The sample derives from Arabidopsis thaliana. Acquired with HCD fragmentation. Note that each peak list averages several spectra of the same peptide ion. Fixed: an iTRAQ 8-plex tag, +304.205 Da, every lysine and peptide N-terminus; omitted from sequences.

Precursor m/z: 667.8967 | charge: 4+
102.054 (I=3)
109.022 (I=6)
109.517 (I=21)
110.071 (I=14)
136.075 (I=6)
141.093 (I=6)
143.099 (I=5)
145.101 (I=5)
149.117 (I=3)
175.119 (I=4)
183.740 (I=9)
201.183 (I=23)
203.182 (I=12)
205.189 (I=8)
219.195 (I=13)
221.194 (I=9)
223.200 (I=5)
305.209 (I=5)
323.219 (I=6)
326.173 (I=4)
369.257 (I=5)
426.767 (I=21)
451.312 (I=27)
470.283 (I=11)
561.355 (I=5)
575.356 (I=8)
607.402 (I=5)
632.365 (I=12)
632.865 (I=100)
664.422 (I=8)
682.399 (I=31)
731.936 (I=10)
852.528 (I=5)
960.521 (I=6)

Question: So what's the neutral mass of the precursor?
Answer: 2667.558 Da, the result of (m/z minus 1.00728) times 4.

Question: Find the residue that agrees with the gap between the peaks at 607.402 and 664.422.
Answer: The residue mass of glycine (G) is 57.021, which matches the gap of 57.020.

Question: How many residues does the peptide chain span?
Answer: It has 17 residues.

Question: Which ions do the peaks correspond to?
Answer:
632.865  b6++
682.399  b7++
451.312  y1
426.767  b2++
470.283  b3++
731.936  b8++
575.356  b5++
664.422  y4
852.528  b2
369.257  b1++
607.402  y3
305.209  tag ion
326.173  int PLD

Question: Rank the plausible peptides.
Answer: KDSPLDVVVINDTGGVK, probability 98%

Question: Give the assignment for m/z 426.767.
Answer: Peak at m/z 426.767, assigned b2++: the first 2 residues (KD), charge 2+.